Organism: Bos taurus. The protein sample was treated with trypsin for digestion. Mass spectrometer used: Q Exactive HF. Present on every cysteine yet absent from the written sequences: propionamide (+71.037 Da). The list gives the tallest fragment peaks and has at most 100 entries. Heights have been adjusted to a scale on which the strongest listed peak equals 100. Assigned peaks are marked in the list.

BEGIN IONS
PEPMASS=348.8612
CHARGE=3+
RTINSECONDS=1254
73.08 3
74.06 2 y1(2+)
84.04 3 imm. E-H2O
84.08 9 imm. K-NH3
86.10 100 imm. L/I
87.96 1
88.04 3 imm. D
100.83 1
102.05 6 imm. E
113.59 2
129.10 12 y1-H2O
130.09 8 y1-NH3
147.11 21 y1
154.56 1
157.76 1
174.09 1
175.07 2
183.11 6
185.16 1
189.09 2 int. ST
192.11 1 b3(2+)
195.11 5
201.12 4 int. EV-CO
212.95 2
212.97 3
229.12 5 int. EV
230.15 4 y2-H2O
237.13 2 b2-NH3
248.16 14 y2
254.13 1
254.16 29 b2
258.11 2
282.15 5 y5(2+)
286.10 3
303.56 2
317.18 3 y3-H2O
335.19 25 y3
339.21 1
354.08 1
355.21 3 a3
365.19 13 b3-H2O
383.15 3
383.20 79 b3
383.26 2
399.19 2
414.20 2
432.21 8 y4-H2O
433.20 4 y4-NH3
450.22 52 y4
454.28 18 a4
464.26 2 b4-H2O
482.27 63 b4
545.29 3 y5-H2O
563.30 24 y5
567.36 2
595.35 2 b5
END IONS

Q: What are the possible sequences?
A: RPEVLDSTK
Conf.: almost certain, 99%

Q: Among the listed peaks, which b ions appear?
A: b2, b3, b4 and b5.